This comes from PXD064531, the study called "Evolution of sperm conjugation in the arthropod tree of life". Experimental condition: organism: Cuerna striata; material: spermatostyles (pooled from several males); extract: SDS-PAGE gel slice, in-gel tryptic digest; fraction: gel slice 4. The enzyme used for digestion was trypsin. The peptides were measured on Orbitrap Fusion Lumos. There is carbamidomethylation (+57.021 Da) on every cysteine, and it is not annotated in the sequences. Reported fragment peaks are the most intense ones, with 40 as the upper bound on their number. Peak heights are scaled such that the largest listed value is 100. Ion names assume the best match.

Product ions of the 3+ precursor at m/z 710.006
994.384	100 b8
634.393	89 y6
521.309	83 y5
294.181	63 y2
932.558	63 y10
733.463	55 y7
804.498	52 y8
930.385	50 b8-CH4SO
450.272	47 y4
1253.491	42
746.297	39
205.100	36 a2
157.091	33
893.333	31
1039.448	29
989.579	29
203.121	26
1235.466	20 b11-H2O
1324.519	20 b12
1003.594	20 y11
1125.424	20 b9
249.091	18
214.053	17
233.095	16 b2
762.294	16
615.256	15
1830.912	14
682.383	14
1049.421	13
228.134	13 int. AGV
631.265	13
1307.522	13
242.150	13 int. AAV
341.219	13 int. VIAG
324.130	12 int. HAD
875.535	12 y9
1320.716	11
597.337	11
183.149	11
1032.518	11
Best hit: TMM[Oxidation]YQHADMAGAAVIAGVFK (low); TM[Oxidation]MYQHADMAGAAVIAGVFK (low)
The doubt is over which residue is modified.